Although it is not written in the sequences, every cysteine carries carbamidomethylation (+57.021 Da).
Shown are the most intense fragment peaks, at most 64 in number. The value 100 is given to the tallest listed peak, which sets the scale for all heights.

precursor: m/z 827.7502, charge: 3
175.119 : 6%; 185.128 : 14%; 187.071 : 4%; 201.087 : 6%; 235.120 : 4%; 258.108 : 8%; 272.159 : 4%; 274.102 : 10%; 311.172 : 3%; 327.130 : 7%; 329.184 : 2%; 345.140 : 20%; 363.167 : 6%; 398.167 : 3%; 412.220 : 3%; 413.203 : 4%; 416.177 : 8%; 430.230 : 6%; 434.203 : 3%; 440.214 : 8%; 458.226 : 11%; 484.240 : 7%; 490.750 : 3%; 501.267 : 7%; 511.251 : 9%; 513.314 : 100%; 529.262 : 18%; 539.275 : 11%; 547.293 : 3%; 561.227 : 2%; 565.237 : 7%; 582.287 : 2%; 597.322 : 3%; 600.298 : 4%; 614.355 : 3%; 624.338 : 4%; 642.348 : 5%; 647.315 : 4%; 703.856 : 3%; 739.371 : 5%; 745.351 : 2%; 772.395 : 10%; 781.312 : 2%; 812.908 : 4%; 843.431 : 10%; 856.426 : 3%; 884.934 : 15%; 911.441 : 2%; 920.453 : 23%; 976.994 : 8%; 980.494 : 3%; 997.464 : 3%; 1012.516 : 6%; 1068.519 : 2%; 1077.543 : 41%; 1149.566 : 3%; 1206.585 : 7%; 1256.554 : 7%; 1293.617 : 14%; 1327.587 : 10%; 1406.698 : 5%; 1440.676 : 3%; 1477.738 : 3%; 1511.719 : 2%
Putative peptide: LASGEAIAGSFALSEPHAGSDPGALR - firm
Elemental formula: C107H169N31O37 | Calculated monoisotopic mass: 2480.2296 Da | Intensity explained: 84% | Species: Myxococcus xanthus | Precursor neutral mass: 2480.229 Da
Assignments:
- y5, 513.31
- y11, 1077.54
- y19++, 920.45
- internal-ASGE, 345.14
- b6, 529.26
- y18++, 884.93
- b2, 185.13
- y13, 1293.62
- y11++, 539.28
- b5, 458.23
- internal-SGE, 274.10
- y8, 772.40
- y9, 843.43
- b6-H2O, 511.25
- b5-H2O, 440.21
- y20++, 976.99
- internal-GEA, 258.11
- a6, 501.27
- internal-PHAGSD, 565.24
- y12, 1206.59
- a5, 430.23
- y1, 175.12
- y21++, 1012.52
- internal-EA, 201.09
- internal-AGSF, 363.17
- y14, 1406.70
- b7, 642.35
- y15++, 739.37
- y13++, 647.32
- internal-PH, 235.12
- internal-GE, 187.07
- y16++, 812.91
- b3, 272.16
- b7-H2O, 624.34
- y10, 980.49
- y15, 1477.74
- y17++, 856.43
- y10++, 490.75
- y14++, 703.86
- b4-H2O, 311.17
- a7, 614.36
- b4, 329.18
- y19-H2O++, 911.44
- y22-NH3++, 1068.52

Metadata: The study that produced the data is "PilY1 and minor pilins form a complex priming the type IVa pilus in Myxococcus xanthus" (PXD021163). The sample material stems from Myxococcus xanthus DK 1622. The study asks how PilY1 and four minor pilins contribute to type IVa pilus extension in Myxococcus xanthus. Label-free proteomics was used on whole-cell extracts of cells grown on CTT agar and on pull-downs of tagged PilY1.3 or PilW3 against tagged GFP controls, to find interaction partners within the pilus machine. Sample conditions: strain: DK1622 derivative. The protease used was trypsin. Instrument | Q Exactive.